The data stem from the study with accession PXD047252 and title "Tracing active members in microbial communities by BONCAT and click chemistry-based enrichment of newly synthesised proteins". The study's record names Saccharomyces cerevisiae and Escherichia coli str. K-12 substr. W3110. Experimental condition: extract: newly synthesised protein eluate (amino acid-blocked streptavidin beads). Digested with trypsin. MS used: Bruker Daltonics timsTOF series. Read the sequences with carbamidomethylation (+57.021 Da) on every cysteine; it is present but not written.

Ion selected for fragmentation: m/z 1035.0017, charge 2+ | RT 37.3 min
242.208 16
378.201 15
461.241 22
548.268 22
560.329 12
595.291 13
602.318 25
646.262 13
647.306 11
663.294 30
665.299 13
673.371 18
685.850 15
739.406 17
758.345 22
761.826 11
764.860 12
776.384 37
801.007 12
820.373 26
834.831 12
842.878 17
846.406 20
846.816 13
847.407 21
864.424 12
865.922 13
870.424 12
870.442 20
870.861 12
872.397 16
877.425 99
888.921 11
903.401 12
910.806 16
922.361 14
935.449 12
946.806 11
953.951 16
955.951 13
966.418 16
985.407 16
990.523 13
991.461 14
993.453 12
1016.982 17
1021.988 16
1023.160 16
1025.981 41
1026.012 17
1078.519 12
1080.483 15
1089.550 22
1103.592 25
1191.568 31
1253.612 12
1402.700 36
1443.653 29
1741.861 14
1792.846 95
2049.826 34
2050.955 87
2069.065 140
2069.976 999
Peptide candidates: {"LYTTN(deam)ADGELITIDTADNK": 0.75, "LYTTNADGELITIDTADNK picked at isotope +1": 0.10}
Matched peaks for the first candidate: {"548.268": "y5", "663.294": "y6", "776.384": "y7", "877.425": "y8", "990.523": "y9", "1103.592": "y10", "846.406": "y16++", "1792.846": "y17", "378.201": "b3", "966.418": "b9", "646.262": "y6-NH3", "461.241": "b4-H2O", "647.306": "b6-H2O", "1025.981": "precursor-H2O++"}